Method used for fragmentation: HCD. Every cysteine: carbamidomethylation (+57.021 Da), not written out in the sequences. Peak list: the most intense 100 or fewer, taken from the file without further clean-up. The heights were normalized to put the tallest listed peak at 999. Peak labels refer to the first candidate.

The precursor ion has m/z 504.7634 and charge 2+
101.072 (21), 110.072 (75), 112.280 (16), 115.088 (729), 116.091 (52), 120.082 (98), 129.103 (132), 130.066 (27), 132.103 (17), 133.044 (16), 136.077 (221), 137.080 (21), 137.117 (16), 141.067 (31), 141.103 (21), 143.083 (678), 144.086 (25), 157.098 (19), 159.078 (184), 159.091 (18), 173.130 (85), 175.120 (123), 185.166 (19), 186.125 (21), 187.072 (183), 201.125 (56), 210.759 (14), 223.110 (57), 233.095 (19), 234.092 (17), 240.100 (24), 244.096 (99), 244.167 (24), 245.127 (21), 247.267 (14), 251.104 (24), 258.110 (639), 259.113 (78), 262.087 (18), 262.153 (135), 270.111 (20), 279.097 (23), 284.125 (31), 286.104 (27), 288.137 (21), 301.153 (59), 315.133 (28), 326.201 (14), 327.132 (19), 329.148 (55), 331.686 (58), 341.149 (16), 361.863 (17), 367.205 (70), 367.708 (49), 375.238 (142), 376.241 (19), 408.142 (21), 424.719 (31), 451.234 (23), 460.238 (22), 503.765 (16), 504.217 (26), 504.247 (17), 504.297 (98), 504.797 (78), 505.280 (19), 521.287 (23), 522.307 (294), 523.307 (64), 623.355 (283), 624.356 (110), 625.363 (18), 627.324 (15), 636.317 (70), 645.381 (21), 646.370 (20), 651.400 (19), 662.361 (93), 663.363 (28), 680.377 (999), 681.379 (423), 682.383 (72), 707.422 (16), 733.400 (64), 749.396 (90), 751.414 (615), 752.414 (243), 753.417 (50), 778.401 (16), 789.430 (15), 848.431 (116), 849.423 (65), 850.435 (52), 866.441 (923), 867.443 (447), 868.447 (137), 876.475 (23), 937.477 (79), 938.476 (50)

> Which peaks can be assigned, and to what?
| m/z | ion |
|---|---|
| 175.12 | y1 +R |
| 262.15 | y2 +S |
| 375.24 | y3 +L |
| 522.31 | y4 +F |
| 623.36 | y5 +T |
| 680.38 | y6 +G |
| 751.41 | y7 +A |
| 866.44 | y8 +D |
| 937.48 | y9 +A |
| 143.08 | b2 +AA |
| 258.11 | b3 +D |
| 329.15 | b4 +A |
| 245.13 | y2-NH3 |
| 504.30 | y4-H2O |
| 662.36 | y6-H2O |
| 331.69 | y6-H2O++ |
| 733.40 | y7-H2O |
| 367.21 | y7-H2O++ |
| 848.43 | y8-H2O |
| 849.42 | y8-NH3 |
| 424.72 | y8-H2O++ |
| 460.24 | y9-H2O++ |
| 240.10 | b3-H2O |
| 115.09 | a2 |
| 301.15 | a4 |
| 141.07 | GT-H2O internal |
| 159.08 | GT internal |
| 173.13 | LS-CO internal |
| 187.07 | AD internal |
| 201.13 | LS internal |
| 244.10 | DAG internal |
| 315.13 | ADAG internal |
| 120.08 | imm(F) |
| 116.09 | a2 iso1 |
| 144.09 | b2 iso1 |
| 259.11 | b3 iso1 |
| 367.71 | y7-H2O++ iso1 |
| 376.24 | y3 iso1 |
| 523.31 | y4 iso1 |
| 624.36 | y5 iso1 |
| 625.36 | y5 iso2 |
| 663.36 | y6-H2O iso1 |
| 681.38 | y6 iso1 |
| 682.38 | y6 iso2 |
| 752.41 | y7 iso1 |
| 753.42 | y7 iso2 |
| 867.44 | y8 iso1 |
| 868.45 | y8 iso2 |
| 938.48 | y9 iso1 |

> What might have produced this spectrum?
AADAGTFLSR
Match probability: 0.99

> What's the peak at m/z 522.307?
The peak at m/z 522.307 is y4: the last 4 residues (FLSR), charge 1+.

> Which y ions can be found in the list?
y1, y2, y3, y4, y5, y6, y7, y8 and y9.

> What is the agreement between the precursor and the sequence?
The calculated m/z is 504.7591, so the error is +8.6 ppm.